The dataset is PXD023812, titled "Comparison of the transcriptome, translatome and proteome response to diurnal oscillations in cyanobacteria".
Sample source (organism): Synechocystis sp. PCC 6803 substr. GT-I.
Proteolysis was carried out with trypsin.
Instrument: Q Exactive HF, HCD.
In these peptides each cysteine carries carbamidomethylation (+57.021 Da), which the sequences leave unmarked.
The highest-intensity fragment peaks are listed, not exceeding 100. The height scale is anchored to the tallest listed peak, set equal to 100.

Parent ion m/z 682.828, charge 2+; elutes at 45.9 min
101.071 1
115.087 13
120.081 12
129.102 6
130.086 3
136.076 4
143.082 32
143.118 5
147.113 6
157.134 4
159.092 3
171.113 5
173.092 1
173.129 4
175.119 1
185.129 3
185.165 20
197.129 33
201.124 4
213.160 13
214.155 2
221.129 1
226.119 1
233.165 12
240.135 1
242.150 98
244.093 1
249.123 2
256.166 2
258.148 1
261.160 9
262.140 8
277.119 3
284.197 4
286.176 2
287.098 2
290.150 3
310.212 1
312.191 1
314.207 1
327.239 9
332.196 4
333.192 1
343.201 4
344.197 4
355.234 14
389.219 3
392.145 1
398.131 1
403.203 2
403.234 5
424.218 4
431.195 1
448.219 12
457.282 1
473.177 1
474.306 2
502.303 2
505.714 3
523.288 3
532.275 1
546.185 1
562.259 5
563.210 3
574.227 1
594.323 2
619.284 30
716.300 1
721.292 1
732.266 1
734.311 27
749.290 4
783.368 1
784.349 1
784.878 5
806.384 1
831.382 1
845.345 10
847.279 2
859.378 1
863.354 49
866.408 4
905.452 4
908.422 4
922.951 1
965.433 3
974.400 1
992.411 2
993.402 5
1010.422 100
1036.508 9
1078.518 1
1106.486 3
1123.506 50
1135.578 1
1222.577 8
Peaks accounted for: 147.113 (y1 +K), 262.140 (y2 +D), 448.219 (y3 +W), 562.259 (y4 +N), 619.284 (y5 +G), 734.311 (y6 +N[Deamidated]), 863.354 (y7 +E), 1010.422 (y8 +F), 505.714 (y8++), 1123.506 (y9 +L), 1222.577 (y10 +V), 143.082 (b2 +AA), 242.150 (b3 +V), 355.234 (b4 +L), 502.303 (b5 +F), 129.102 (y1-H2O), 130.086 (y1-NH3), 431.195 (y3-NH3), 716.300 (y6-H2O), 845.345 (y7-H2O), 992.411 (y8-H2O), 993.402 (y8-NH3), 1106.486 (y9-NH3), 115.087 (a2), 214.155 (a3), 327.239 (a4), 474.306 (a5), 143.118 (AV-CO internal), 171.113 (AV internal), 185.165 (VL-CO internal), 213.160 (VL internal), 233.165 (LF-CO internal), 249.123 (FE-CO internal), 261.160 (LF internal), 277.119 (FE internal), 284.197 (AVL internal), 287.098 (N[Deamidated]GN internal), 392.145 (FEN[Deamidated] internal), 473.177 (N[Deamidated]GNW internal), 120.081 (imm. F), 159.092 (imm. W)
Ranked matches: {"AAVLFEN[Deamidated]GNWDK": "99%"}
Molecular formula: C62H89N15O20
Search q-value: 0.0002
Protein: Ssl0352 protein (ssl0352, P74795)
Location: 32-43
Stretches of unproven order: none